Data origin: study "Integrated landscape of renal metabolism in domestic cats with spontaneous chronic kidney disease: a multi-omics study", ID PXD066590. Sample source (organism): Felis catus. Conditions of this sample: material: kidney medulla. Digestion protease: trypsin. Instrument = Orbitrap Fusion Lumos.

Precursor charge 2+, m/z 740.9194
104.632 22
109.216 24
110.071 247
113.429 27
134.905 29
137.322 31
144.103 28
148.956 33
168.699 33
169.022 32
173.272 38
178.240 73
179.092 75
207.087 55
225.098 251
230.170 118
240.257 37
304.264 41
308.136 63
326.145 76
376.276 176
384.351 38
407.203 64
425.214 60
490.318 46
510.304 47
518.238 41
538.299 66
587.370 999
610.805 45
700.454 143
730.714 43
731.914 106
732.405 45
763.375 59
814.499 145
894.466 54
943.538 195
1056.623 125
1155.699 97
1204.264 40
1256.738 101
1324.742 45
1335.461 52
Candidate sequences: {"HSTVLENLPNK[TMT6plex]": "very high, 99%"}
Molecular formula: C62[13C]4H110N17[15N]O20; Calculated mass: 1479.8248 Da; Mass error: -0.4 ppm; Explained intensity: 80%; Protein: Serotransferrin (TF, A0ABI7XZV6); Position in protein: 231-241; Organism: Felis catus; Order taken from the database: H1-S2
Explained peaks:
m/z 376.28: y1 +K[TMT6plex]
m/z 490.32: y2 +N
m/z 587.37: y3 +P
m/z 700.45: y4 +L
m/z 814.50: y5 +N
m/z 943.54: y6 +E
m/z 1056.62: y7 +L
m/z 1155.70: y8 +V
m/z 1256.74: y9 +T
m/z 225.10: b2 +HS
m/z 326.15: b3 +T
m/z 425.21: b4 +V
m/z 538.30: b5 +L
m/z 894.47: b8 +ENL
m/z 207.09: b2-18
m/z 308.14: b3-18
m/z 407.20: b4-18
m/z 763.38: b7-18
m/z 510.30: a5
m/z 731.91: p-18(2+)
m/z 732.41: p-17(2+)
m/z 110.07: imm(H)
m/z 230.17: intact tag